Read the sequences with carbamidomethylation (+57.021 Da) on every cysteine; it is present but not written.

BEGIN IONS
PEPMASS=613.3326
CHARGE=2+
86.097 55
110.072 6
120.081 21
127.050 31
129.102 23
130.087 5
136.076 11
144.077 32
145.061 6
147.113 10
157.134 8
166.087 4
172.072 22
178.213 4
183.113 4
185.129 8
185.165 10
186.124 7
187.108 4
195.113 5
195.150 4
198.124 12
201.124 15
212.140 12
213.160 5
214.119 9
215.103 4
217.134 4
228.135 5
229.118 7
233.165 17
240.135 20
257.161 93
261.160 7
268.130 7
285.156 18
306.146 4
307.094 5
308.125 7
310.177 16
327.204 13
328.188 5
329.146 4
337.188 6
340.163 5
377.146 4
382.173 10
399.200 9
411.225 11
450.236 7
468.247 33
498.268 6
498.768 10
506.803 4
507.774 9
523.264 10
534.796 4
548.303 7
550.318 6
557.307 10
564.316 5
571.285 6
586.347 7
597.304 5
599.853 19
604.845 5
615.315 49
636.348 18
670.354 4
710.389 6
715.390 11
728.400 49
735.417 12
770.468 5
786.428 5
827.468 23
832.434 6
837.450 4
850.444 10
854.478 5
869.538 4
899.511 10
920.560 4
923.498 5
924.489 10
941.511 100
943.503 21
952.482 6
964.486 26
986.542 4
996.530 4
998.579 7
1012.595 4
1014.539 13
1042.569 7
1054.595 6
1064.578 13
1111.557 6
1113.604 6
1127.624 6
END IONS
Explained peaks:
* 86.097 = imm(L/I)
* 120.081 = imm(F)
* 129.102 = y_1-H2O
* 130.087 = y_1-NH3
* 136.076 = imm(Y)
* 147.113 = y_1
* 827.468 = y_6
* 923.498 = y_7-H2O
* 924.489 = y_7-NH3
* 941.511 = y_7
* 1054.595 = y_8
Rank 1: [+42.0106]-ELNLFKYEK
Match probability: 0.90
PTMs: acetylation on the N-terminus; Molecular formula: C58H88N12O17; Calculated mass: 1224.6390 Da; Explained intensity: 22%; Bonds covered: 4 of 8; Precursor neutral mass: 1224.651 Da; Stretches of unproven order: L4-E8

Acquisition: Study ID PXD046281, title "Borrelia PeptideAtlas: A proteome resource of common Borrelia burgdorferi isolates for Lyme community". Sampled organism(s): Borreliella burgdorferi. The sample: run type: fraction series; strain: B31-5A4; extract: total proteome, high pH reversed-phase fractionation; fraction: fraction 12.